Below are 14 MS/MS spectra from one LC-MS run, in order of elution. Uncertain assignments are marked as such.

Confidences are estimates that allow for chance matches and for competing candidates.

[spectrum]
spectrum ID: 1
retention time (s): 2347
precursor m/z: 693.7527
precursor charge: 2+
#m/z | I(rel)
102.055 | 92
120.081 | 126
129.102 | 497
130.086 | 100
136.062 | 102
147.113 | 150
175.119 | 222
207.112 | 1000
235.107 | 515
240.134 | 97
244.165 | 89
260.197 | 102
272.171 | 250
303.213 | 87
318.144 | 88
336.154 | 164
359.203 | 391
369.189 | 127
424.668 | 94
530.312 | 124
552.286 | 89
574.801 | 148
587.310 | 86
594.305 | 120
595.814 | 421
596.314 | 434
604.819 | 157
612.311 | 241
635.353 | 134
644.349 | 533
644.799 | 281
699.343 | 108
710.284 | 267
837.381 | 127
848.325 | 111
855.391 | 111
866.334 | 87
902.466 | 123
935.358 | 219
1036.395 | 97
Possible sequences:
- SFTSS[+79.9663]SPSS[+79.9663]PSR 0.65
- SFTS[+79.9663]SSPSS[+79.9663]PSR 0.15
- SFTSS[+79.9663]SPS[+79.9663]SPSR 0.10
Too few site-determining ions to place the modification firmly.
Ions assigned (first sequence): 175.119 is y1, 359.203 is y3, 710.284 is y6, 235.107 is b2, 336.154 is b3, 612.311 is y6-H3PO4, 699.343 is y7-H3PO4, 866.334 is y8-H3PO4, 318.144 is b3-H2O, 207.112 is a2, 120.081 is F immonium

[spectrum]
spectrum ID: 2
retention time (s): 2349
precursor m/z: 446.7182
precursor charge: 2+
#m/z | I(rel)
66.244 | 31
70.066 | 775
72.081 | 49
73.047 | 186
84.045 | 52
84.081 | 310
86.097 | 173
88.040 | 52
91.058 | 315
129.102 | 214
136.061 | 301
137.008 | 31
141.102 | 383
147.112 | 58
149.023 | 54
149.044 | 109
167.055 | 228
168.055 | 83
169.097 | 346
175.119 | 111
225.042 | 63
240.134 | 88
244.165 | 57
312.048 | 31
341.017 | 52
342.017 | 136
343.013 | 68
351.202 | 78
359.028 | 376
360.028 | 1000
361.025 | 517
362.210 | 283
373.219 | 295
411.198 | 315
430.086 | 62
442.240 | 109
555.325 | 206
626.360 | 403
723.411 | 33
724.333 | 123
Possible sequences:
- APALS[+79.9663]PTR 0.99
Error: +0.4 ppm
Ions assigned: 175.119 is y1, 373.219 is y3, 724.333 is y6, 411.198 is y7^2, 169.097 is b2, 240.134 is b3, 442.240 is y4-H3PO4, 555.325 is y5-H3PO4, 626.360 is y6-H3PO4, 723.411 is y7-H3PO4, 362.210 is y7-H3PO4^2, 141.102 is a2, 70.066 is P immonium, 86.097 is L/I immonium

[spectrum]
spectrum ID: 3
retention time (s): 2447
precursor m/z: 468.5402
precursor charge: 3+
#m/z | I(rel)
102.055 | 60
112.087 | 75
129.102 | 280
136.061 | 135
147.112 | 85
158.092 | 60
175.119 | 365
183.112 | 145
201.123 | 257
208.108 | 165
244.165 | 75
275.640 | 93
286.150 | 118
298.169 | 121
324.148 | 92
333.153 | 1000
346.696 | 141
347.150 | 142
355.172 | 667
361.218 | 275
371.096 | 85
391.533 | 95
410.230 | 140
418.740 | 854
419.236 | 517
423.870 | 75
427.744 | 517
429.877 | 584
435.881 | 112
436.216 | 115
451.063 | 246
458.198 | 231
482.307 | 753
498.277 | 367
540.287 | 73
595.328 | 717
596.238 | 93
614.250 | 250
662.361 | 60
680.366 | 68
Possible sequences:
- DRGESS[+79.9663]PPHSVR 0.60
- DRGES[+79.9663]SPPHSVR 0.40
Too few site-determining ions to place the modification firmly.
Ions assigned (first sequence): 175.119 is y1, 361.218 is y3, 498.277 is y4, 595.328 is y5, 298.169 is y5^2, 346.696 is y6^2, 458.198 is b4, 158.092 is y1-NH3, 614.250 is b6-H3PO4, 435.881 is precursor-H3PO4^3, 102.055 is E immonium, 112.087 is R-NH3 immonium, 436.216 is precursor-H3PO4^3 M+1

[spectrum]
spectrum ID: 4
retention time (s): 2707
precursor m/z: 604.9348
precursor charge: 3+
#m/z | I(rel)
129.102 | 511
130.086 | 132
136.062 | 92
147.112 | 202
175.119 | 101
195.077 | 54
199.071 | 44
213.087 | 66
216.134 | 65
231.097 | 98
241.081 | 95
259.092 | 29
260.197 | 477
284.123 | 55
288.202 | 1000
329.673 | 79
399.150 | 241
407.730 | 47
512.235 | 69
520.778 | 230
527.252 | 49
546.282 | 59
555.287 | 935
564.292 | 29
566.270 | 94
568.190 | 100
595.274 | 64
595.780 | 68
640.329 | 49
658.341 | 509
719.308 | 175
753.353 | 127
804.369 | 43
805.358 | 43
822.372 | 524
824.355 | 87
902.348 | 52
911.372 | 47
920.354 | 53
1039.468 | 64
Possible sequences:
- EEESEKQS[+79.9663]KPGEDLK 0.70
- EEES[+79.9663]EKQSKPGEDLK 0.20
Too few site-determining ions to place the modification firmly.
Ions assigned (first sequence): 147.112 is y1, 260.197 is y2, 658.341 is y6, 329.673 is y6^2, 259.092 is b2, 129.102 is y1-H2O, 130.086 is y1-NH3, 640.329 is y6-H2O, 241.081 is b2-H2O, 231.097 is a2, 284.123 is int. PGE, 399.150 is int. PGED, 512.235 is int. PGEDL

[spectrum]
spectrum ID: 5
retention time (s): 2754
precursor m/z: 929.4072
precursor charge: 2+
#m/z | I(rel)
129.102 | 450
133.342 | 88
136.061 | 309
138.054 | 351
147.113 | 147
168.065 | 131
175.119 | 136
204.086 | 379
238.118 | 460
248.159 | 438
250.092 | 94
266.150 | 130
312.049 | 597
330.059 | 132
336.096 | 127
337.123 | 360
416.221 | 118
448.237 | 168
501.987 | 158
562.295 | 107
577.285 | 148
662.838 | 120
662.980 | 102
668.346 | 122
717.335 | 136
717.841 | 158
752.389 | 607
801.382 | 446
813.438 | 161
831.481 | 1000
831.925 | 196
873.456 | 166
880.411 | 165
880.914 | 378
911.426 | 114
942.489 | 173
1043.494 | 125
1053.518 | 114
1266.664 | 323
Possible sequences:
- SAPAS[+79.9663]PVQS[+79.9663]PAKEAETK 0.95
Error: +2.2 ppm
Ions assigned: 147.113 is y1, 248.159 is y2, 448.237 is y4, 577.285 is y5, 873.456 is y8, 129.102 is y1-H2O, 942.489 is y9-H3PO4, 1266.664 is y12-H3PO4, 717.335 is y13-H3PO4^2, 801.382 is y15-H3PO4^2, 238.118 is b3-H2O, 880.411 is precursor-H3PO4^2, 336.096 is int. PAS[+79.9663], 717.841 is y13-H3PO4^2 M+1

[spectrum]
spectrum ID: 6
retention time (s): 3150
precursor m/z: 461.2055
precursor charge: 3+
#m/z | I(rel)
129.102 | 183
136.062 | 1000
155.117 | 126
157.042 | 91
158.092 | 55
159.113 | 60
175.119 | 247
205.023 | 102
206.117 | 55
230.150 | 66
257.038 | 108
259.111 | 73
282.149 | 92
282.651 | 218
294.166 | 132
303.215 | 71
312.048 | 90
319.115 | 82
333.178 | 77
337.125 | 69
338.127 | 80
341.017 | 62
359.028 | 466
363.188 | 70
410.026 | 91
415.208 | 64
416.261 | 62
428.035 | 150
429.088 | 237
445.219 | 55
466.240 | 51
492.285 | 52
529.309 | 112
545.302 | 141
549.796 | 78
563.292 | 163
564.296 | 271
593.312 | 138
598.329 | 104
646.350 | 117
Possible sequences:
- RHS[+79.9663]M[+15.9949]QTEQIR 0.85
Error: -1.6 ppm
Ions assigned: 175.119 is y1, 416.261 is y3, 545.302 is y4, 646.350 is y5, 294.166 is b2, 158.092 is y1-NH3, 363.188 is b3-H3PO4

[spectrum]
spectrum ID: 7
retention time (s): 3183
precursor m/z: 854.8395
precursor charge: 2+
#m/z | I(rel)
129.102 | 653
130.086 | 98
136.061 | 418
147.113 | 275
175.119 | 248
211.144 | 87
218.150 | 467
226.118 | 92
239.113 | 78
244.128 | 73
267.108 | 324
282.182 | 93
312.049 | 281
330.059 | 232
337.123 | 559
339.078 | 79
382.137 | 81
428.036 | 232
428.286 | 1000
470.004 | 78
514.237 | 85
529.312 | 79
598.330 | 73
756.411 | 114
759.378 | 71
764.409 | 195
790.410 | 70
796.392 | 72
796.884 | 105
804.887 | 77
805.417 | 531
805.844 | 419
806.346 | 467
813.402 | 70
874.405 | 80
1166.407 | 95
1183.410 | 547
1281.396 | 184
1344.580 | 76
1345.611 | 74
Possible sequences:
- HEDGTQS[+79.9663]DSEDPLAK 0.50
- HEDGT[+79.9663]QSDSEDPLAK 0.45
Too few site-determining ions to place the modification firmly.
Ions assigned (first sequence): 147.113 is y1, 218.150 is y2, 428.286 is y4, 759.378 is y7, 874.405 is y8, 267.108 is b2, 382.137 is b3, 1281.396 is b11, 129.102 is y1-H2O, 130.086 is y1-NH3, 1344.580 is y13-H3PO4, 1183.410 is b11-H3PO4, 239.113 is a2, 805.844 is precursor-H3PO4^2, 211.144 is int. PL, 282.182 is int. PLA, 806.346 is precursor-H3PO4^2 M+1

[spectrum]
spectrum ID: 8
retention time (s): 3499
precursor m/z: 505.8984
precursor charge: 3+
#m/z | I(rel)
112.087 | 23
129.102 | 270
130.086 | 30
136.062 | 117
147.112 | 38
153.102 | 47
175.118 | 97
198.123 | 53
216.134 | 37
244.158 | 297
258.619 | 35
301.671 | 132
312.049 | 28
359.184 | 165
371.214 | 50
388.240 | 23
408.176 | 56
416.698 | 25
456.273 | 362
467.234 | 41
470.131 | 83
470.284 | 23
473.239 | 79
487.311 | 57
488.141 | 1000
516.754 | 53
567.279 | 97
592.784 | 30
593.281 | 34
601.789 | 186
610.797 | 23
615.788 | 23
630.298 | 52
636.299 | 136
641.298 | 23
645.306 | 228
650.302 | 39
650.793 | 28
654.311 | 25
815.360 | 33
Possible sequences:
- KSS[+79.9663]TSIDDDVGRR 0.85
- KS[+79.9663]STSIDDDVGRR 0.10
Too few site-determining ions to place the modification firmly.
Error: +0.5 ppm
Ions assigned (first sequence): 175.118 is y1, 388.240 is y3, 487.311 is y4, 244.158 is y4^2, 301.671 is y5^2, 359.184 is y6^2, 416.698 is y7^2, 473.239 is y8^2, 516.754 is y9^2, 567.279 is y10^2, 216.134 is b2, 371.214 is y3-NH3, 470.284 is y4-NH3, 815.360 is y7-NH3, 601.789 is y11-H3PO4^2, 645.306 is y12-H3PO4^2, 198.123 is b2-H2O, 112.087 is R-NH3 immonium

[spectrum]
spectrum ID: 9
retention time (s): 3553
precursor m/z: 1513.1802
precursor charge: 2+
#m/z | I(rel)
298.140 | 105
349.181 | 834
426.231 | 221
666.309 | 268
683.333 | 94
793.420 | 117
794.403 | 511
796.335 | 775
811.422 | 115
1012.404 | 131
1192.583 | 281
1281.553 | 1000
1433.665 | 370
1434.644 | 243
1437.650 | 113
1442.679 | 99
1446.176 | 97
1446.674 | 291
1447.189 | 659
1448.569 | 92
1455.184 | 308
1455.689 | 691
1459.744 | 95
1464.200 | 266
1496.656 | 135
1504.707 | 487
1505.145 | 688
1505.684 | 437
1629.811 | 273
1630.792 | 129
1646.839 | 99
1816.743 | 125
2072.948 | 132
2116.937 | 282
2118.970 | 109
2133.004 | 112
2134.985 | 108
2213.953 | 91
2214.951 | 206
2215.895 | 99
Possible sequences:
- QEKPAEKPAETPVATS[+79.9663]PTATDSTSGDSSR 0.85
Error: -3.4 ppm
Ions assigned: 349.181 is y3, 796.335 is y8, 1012.404 is y10, 1281.553 is y13, 1448.569 is y14, 1816.743 is y18, 2214.951 is y22, 683.333 is b6, 811.422 is b7, 2116.937 is y22-H3PO4, 666.309 is b6-NH3, 793.420 is b7-H2O, 794.403 is b7-NH3, 1192.583 is b11-NH3, 1459.744 is b14-NH3, 1646.839 is b16-H3PO4, 1464.200 is precursor-H3PO4^2, 298.140 is int. PAE, 426.231 is int. EKPA

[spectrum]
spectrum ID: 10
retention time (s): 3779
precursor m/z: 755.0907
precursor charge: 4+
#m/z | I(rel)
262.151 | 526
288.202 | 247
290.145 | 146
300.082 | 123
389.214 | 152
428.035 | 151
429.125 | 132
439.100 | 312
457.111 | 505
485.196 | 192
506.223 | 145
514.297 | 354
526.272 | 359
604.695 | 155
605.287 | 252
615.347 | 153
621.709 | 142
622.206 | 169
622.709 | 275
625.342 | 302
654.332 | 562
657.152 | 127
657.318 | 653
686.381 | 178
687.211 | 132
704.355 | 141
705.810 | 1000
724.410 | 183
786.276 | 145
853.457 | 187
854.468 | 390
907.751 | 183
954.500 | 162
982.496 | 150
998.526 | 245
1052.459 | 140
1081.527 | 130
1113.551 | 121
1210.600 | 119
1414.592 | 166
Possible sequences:
- AQPSDNAPAKGNKS[+79.9663]PS[+79.9663]PPDGSPAATPEIR 0.60
- AQPS[+79.9663]DNAPAKGNKS[+79.9663]PSPPDGSPAATPEIR 0.15
- AQPS[+79.9663]DNAPAKGNKSPS[+79.9663]PPDGSPAATPEIR 0.15
Too few site-determining ions to place the modification firmly.
Ions assigned (first sequence): 288.202 is y2, 514.297 is y4, 615.347 is y5, 686.381 is y6, 854.468 is y8, 998.526 is y10, 1113.551 is y11, 1210.600 is y12, 654.332 is y13^2, 485.196 is int. PSDNA

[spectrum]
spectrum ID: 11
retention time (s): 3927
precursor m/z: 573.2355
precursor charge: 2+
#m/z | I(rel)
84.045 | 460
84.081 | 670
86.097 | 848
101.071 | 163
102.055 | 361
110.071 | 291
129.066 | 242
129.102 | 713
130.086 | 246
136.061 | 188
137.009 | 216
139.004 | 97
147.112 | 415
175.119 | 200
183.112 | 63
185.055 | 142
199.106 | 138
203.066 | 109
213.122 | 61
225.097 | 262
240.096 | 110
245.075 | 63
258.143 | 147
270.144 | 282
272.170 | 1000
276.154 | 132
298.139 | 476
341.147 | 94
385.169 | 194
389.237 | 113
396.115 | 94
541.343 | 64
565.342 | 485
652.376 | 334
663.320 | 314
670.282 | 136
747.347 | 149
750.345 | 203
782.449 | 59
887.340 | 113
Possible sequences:
- S[+79.9663]DISPLT[+79.9663]PR 0.99
Error: -0.2 ppm
Ions assigned: 175.119 is y1, 272.170 is y2, 663.320 is y5, 750.345 is y6, 396.115 is b3, 565.342 is y5-H3PO4, 652.376 is y6-H3PO4, 185.055 is b2-H3PO4, 298.139 is b3-H3PO4, 385.169 is b4-H3PO4, 86.097 is L/I immonium

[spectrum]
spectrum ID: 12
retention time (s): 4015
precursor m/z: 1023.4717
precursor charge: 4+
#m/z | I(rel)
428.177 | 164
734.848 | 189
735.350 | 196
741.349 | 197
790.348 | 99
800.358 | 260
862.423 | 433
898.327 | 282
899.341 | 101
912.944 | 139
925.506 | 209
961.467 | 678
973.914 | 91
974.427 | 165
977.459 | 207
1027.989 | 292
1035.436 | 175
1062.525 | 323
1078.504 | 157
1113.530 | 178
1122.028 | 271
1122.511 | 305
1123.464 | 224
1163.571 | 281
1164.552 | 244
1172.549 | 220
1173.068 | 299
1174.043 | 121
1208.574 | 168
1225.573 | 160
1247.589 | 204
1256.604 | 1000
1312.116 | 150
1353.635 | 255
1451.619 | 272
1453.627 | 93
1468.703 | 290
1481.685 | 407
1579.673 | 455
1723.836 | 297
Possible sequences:
- TQS[+79.9663]EESRPQSLQQPATSTTETPASPAHTTPQTQSTSGR 0.45
- T[+79.9663]QSEESRPQSLQQPATSTTETPASPAHTTPQTQSTSGR 0.20
- TQSEES[+79.9663]RPQSLQQPATSTTETPASPAHTTPQTQSTSGR 0.20
Too few site-determining ions to place the modification firmly.
Ions assigned (first sequence): 961.467 is y9, 1062.525 is y10, 1163.571 is y11, 1468.703 is y14, 734.848 is y14^2, 1723.836 is y17, 862.423 is y17^2, 912.944 is y18^2, 977.459 is y19^2, 1027.989 is y20^2, 1078.504 is y21^2, 1122.028 is y22^2, 1172.549 is y23^2, 1256.604 is y25^2, 898.327 is b7, 1451.619 is b12, 1579.673 is b13, 790.348 is b13^2, 1113.530 is y22-NH3^2, 1247.589 is y25-H2O^2, 1312.116 is y26-NH3^2, 428.177 is b4-H3PO4, 800.358 is b7-H3PO4, 1225.573 is b11-H3PO4, 1353.635 is b12-H3PO4, 1481.685 is b13-H3PO4, 741.349 is b13-H3PO4^2, 735.350 is y14^2 M+1

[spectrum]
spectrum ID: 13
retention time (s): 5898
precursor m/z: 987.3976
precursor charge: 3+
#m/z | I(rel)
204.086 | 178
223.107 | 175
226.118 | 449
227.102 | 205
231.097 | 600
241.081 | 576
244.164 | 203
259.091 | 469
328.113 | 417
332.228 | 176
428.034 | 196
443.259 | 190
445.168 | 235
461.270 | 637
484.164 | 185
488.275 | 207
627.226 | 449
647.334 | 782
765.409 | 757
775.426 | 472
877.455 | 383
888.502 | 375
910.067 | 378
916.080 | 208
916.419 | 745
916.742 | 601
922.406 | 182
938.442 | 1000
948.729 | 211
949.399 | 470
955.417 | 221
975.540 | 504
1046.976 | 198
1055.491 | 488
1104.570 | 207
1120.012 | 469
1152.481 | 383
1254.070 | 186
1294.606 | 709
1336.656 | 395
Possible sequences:
- EESYES[+79.9663]S[+79.9663]GEHESLTMESLKADEGKK 0.30
- EES[+79.9663]YES[+79.9663]SGEHESLTMESLKADEGKK 0.15
- EESYES[+79.9663]SGEHES[+79.9663]LTMESLKADEGKK 0.15
- EES[+79.9663]YESS[+79.9663]GEHESLTMESLKADEGKK 0.10
Too few site-determining ions to place the modification firmly.
Ions assigned (first sequence): 332.228 is y3, 461.270 is y4, 647.334 is y6, 775.426 is y7, 888.502 is y8, 975.540 is y9, 488.275 is y9^2, 1104.570 is y10, 1336.656 is y12, 259.091 is b2, 443.259 is y4-H2O, 241.081 is b2-H2O, 328.113 is b3-H2O, 231.097 is a2

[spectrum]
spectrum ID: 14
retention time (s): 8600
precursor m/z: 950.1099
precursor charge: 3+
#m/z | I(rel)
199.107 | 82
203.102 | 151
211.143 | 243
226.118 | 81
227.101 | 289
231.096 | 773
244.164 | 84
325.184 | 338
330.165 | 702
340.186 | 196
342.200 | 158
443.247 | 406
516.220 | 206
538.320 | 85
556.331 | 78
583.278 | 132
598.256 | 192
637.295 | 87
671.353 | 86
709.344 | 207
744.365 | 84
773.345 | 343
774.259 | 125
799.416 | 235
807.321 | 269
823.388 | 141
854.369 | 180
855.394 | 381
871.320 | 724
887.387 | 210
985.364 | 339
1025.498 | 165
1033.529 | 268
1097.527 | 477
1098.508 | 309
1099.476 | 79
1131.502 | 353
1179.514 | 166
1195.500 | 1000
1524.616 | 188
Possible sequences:
- TEVLLDQPEIWGSGQPINPSM[+15.9949]ES[+79.9663]PK 0.90
- TEVLLDQPEIWGSGQPINPS[+79.9663]M[+15.9949]ESPK 0.05
Too few site-determining ions to place the modification firmly.
Error: +1.4 ppm
Ions assigned (first sequence): 244.164 is y2, 871.320 is y7, 985.364 is y8, 1195.500 is y10, 598.256 is y10^2, 1524.616 is y14, 231.096 is b2, 330.165 is b3, 443.247 is b4, 556.331 is b5, 671.353 is b6, 799.416 is b7, 773.345 is y7-H3PO4, 807.321 is y7-CH4SO, 887.387 is y8-H3PO4, 1097.527 is y10-H3PO4, 1131.502 is y10-CH4SO, 538.320 is b5-H2O, 203.102 is a2, 199.107 is int. PE-CO, 211.143 is int. PI, 226.118 is int. QP, 227.101 is int. PE, 325.184 is int. PIN, 340.186 is int. PEI, 342.200 is int. EVL

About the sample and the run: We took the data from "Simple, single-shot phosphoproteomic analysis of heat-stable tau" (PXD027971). The study's record names Macaca mulatta and Rattus norvegicus. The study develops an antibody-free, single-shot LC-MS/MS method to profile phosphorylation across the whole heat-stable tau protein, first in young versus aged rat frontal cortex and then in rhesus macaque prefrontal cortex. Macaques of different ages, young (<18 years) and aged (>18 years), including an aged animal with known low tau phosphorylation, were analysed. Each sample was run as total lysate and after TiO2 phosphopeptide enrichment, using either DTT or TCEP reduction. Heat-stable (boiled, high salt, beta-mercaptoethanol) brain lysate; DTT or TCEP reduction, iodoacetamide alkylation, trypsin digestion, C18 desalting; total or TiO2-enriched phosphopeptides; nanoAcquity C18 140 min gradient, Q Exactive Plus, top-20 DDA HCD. The sample: material: dorsolateral prefrontal cortex; time: 15.5 years of age; age group: young; extract: heat-stable fraction, TiO2 phosphopeptide enrichment. Proteins were cut into peptides with trypsin.